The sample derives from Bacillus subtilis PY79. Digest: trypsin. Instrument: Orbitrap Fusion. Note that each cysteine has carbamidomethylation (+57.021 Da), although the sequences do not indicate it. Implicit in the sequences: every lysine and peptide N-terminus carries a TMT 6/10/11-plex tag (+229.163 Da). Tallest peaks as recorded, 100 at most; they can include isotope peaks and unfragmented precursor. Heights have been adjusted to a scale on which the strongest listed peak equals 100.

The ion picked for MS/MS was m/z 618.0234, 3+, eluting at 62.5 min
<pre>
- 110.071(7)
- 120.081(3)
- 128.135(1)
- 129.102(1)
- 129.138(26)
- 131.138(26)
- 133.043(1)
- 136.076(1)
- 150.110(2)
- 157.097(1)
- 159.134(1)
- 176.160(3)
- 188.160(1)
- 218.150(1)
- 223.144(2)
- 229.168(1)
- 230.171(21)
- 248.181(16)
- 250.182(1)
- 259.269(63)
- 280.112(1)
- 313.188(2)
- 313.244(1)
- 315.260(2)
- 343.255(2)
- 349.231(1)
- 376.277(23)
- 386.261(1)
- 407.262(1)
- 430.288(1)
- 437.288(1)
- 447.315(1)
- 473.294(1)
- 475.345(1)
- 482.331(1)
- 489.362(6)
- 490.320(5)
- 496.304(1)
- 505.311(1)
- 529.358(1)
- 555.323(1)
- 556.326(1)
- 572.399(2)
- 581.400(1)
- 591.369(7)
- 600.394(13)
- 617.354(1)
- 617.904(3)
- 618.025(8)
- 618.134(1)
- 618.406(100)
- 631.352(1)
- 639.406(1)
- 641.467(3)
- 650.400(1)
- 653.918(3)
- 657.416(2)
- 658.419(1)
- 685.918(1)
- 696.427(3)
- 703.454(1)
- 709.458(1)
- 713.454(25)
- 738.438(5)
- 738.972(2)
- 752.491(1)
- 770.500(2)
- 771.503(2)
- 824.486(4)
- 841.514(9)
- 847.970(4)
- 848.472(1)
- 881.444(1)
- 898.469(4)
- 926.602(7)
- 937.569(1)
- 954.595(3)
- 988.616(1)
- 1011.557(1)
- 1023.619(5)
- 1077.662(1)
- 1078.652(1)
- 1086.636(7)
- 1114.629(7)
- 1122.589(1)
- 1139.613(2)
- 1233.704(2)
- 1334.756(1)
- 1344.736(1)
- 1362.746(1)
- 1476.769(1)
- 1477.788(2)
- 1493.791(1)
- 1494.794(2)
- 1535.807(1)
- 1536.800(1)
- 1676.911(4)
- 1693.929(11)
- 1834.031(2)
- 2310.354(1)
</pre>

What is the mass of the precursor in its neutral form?
A neutral mass of 1851.048 Da follows from (m/z − 1.00728) × 3.

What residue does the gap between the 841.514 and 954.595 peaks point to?
Taking the difference yields 113.081, in agreement with leucine or isoleucine (L/I), residue mass 113.084.

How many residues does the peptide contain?
11 residues long.

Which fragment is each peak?
120.081  imm(F)
128.135  reporter ion
129.138  reporter ion
131.138  reporter ion
133.043  imm(C(cam))
230.171  intact tag
250.182  b2(2+)
315.260  a1
343.255  b1
376.277  y1
473.294  y2-NH3
482.331  b2-NH3
490.320  y2
581.400  b3-NH3
591.369  y3
618.025  precursor(3+)
631.352  b8(2+)
696.427  b4-NH3
713.454  b4
738.438  y4
824.486  b5-NH3
841.514  b5
881.444  y5-NH3
898.469  y5
926.602  a6
937.569  b6-NH3
954.595  b6
1011.557  y6
1086.636  a7
1114.629  b7
1122.589  y7-NH3
1139.613  y7
1334.756  a9
1344.736  b9-H2O
1362.746  b9

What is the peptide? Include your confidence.
LRVDQICFTNK
Est. probability: 99%

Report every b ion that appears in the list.
b1, b2, b4, b5, b6, b7, b8 and b9.

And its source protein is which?
Uncharacterized protein YozO (yozO, O31847), residues 31 to 41.

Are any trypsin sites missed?
Missed cleavages: 1; C-terminal to R2.